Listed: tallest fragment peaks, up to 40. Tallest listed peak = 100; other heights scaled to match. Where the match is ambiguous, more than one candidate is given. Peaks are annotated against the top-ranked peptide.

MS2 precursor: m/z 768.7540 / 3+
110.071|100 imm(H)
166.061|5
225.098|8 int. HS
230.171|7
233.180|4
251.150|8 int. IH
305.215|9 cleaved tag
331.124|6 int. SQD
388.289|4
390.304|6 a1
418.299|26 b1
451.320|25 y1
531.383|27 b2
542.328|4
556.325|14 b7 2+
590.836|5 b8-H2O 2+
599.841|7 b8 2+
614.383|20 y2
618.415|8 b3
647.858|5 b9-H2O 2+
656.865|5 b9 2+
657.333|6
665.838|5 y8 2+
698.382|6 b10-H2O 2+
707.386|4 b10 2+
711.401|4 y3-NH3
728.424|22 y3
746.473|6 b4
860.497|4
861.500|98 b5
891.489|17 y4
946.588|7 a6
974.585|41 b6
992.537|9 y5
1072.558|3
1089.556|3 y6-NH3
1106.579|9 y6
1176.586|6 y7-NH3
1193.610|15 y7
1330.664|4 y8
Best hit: (+304.21)-LISQDIHSNTYNYK(+304.21)
How sure: firm, 99%
Other possibilities: none
Mods: a TMTpro tag on the N-terminus and a TMTpro tag on K14 | Bond coverage: 13 of 13 | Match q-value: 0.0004 | Protein: 60S ribosomal export protein NMD3 (NMD3, Q96D46) | Location: 226-239 | Organism: Homo sapiens | Precursor neutral mass: 2303.240 Da | Order taken from the database: none

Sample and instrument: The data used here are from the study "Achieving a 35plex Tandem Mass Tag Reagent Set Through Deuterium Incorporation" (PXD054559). Species sampled: Homo sapiens. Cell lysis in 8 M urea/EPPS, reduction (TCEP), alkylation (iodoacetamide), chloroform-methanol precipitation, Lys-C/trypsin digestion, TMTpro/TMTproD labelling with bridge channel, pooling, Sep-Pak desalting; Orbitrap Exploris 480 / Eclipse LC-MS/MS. The sample: material: cells. Digestion enzyme: trypsin. Note that fragmentation was by HCD.